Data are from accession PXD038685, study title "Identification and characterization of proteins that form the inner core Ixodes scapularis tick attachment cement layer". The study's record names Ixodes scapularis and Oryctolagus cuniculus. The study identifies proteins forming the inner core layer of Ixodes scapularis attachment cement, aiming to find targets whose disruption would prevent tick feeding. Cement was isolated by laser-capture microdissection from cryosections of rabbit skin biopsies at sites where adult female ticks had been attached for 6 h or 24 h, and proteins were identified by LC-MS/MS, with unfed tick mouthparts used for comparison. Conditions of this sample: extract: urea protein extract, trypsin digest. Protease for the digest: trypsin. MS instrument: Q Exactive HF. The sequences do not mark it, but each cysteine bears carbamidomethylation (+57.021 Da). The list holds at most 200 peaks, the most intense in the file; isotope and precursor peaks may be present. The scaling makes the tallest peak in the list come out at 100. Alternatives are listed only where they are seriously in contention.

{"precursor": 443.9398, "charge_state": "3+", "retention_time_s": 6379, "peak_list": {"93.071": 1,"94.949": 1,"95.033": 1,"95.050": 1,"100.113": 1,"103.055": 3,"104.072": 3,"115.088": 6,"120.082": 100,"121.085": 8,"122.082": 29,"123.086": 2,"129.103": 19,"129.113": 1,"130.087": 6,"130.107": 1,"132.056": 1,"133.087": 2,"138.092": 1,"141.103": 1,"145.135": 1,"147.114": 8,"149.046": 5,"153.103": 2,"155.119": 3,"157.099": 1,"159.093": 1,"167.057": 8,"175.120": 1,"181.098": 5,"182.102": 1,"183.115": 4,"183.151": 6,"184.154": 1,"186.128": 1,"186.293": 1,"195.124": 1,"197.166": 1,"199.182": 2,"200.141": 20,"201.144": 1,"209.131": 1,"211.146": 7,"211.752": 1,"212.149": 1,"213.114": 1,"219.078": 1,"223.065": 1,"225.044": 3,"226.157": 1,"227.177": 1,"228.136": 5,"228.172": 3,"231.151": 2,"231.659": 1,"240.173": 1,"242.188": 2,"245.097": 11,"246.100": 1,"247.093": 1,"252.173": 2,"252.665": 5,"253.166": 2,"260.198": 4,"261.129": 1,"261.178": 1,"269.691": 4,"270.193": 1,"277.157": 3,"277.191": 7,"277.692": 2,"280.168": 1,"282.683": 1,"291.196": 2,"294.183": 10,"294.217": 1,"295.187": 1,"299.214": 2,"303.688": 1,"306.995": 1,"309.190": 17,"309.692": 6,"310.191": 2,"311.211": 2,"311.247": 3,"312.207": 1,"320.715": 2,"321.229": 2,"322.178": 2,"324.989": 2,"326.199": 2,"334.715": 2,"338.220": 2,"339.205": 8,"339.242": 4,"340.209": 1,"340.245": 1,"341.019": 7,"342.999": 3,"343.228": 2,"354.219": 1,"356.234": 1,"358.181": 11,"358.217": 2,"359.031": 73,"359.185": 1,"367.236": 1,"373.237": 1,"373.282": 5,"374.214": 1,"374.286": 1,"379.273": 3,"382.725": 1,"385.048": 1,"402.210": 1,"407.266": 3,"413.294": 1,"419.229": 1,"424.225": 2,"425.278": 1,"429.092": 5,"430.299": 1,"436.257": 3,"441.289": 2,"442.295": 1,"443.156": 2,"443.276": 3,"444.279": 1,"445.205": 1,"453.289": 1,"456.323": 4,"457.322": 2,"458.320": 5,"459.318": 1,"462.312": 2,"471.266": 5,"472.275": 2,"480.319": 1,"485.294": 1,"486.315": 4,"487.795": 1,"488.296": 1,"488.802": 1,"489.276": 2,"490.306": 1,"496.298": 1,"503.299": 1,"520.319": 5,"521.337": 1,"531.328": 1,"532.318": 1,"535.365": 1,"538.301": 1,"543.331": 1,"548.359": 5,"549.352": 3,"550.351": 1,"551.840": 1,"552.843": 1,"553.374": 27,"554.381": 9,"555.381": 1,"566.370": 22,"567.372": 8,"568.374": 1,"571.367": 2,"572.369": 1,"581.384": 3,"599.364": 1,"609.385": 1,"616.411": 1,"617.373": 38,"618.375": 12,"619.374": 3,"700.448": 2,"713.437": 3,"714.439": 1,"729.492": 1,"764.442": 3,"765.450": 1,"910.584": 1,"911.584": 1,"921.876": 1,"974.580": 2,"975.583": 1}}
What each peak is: 147.114 = y1 +K, 260.198 = y2 +L, 373.282 = y3 +L, 520.319 = y4 +M[Oxidation], 617.373 = y5 +P, 309.190 = y5^2+, 764.442 = y6 +F, 382.725 = y6^2+, 974.580 = y8 +PL, 487.795 = y8^2+, 551.840 = y9^2+ +K, 228.136 = b2 +NL, 356.234 = b3 +K, 453.289 = b4 +P, 566.370 = b5 +L, 713.437 = b6 +F, 129.103 = y1-H2O, 130.087 = y1-NH3, 242.188 = y2-H2O, 456.323 = y4-CH4SO, 553.374 = y5-CH4SO, 277.191 = y5-CH4SO^2+, 700.448 = y6-CH4SO, 374.214 = y6-NH3^2+, 910.584 = y8-CH4SO, 543.331 = y9-NH3^2+, 338.220 = b3-H2O, 339.205 = b3-NH3, 436.257 = b4-NH3, 548.359 = b5-H2O, 200.141 = a2, 183.151 = int PL-CO, 199.182 = int LL-CO, 211.146 = int PL, 226.157 = int KP, 227.177 = int LL, 245.097 = int PM[Oxidation], 261.129 = int M[Oxidation]L, 339.242 = int LKP, 358.181 = int PM[Oxidation]L, 358.217 = int PLF, 471.266 = int PM[Oxidation]LL, 120.082 = imm. F, 121.085 = imm. F isotope, 130.107 = y1-H2O isotope, 184.154 = int PL-CO isotope, 201.144 = a2 isotope, 212.149 = int PL isotope, 246.100 = int PM[Oxidation] isotope, 277.692 = y5-CH4SO^2+ isotope, 309.692 = y5^2+ isotope, 310.191 = y5^2+ 2nd isotope, 340.209 = b3-NH3 isotope, 340.245 = int LKP isotope, 359.185 = int PM[Oxidation]L isotope, 374.286 = y3 isotope, 457.322 = y4-CH4SO isotope, 488.296 = y8^2+ isotope, 488.802 = y8^2+ 2nd isotope, 554.381 = y5-CH4SO isotope, 555.381 = y5-CH4SO 2nd isotope, 567.372 = b5 isotope, 568.374 = b5 2nd isotope, 618.375 = y5 isotope, 619.374 = y5 2nd isotope, 714.439 = b6 isotope, 765.450 = y6 isotope, 911.584 = y8-CH4SO isotope, 975.583 = y8 isotope
Potential peptides:
#1 NLKPLFPM[Oxidation]LLK (confidence 0.99)
Precursor mass error: +6.4 ppm | Cleavages seen: 9 of 10 | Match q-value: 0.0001 | Residues whose order the peaks leave open: N1-L2